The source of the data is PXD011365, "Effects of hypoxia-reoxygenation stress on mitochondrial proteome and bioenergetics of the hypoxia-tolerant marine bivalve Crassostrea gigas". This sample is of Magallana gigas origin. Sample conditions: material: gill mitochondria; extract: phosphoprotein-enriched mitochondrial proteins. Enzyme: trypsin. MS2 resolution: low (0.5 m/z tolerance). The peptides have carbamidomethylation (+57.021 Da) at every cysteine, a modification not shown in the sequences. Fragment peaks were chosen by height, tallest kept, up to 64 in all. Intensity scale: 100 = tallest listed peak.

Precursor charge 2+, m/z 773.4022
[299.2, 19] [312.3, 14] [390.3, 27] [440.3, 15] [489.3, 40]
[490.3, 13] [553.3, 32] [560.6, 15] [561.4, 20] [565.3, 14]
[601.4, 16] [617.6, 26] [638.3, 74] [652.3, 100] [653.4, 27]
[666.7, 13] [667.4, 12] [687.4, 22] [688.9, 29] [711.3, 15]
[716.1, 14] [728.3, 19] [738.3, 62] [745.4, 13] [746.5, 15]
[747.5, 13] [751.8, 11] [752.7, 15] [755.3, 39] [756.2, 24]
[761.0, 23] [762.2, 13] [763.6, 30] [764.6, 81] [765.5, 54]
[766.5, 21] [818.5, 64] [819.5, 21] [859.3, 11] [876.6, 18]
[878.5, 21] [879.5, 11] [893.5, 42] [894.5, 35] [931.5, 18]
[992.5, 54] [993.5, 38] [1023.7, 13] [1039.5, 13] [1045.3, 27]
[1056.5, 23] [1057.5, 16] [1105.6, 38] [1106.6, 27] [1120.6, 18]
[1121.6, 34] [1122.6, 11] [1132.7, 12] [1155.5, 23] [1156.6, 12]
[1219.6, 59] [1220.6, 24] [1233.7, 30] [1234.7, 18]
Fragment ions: y7 687.4 | y8 818.5 | y9 931.5 | y11 1132.7 | y12 1219.6 | b6 728.3 | b7 859.3 | b6-NH3 711.3 | a2 or y3-H2O 299.2 | precursor-H2O²⁺ 764.6 | y8 iso1 819.5 | y12 iso1 1220.6
Interpretation: YYSSNIMSLAVLGK
How sure: very likely, 90%
Modified residues: none | Calculated monoisotopic mass: 1544.7909 Da | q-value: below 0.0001 | Measured neutral mass: 1544.790 Da | Order not fixed by the main ion series: S4-N5, S8-K14